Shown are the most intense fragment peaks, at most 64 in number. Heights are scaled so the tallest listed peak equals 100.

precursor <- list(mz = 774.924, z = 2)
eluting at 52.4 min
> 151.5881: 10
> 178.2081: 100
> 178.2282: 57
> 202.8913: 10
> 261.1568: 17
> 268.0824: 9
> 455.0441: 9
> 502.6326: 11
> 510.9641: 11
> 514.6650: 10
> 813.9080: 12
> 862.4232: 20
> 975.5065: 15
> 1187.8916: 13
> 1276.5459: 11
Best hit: FLAK[+114.0429]LAQTSDVNK
Assignment confidence: 90%
PTMs: a diglycine remnant of ubiquitin on K4; Explained intensity: 16%; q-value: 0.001; Protein: Rho GTPase-activating protein 17 (ARHGAP17, Q68EM7); Protein positions: 381-393; Species: Homo sapiens; Neutral mass: 1547.833 Da; Order not fixed by the main ion series: F1-L2, A3-K4, A6-K13
Matched peaks:
862.4232 y8
261.1568 b2
975.5065 y9

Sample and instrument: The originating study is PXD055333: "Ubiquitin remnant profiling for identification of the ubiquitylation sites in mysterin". The sample material stems from Homo sapiens. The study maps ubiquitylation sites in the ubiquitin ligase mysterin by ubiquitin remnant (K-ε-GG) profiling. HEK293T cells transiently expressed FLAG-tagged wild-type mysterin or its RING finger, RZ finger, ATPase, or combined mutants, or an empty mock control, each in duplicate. The sample: strain: HEK293T; material: cells; genotype: mysterin ATPase mutant (K2426A/K2775A) overexpression; extract: K-ε-GG ubiquitin remnant peptide enrichment. The protease here was trypsin. The instrument was Orbitrap Fusion Lumos, and the fragmentation method was HCD.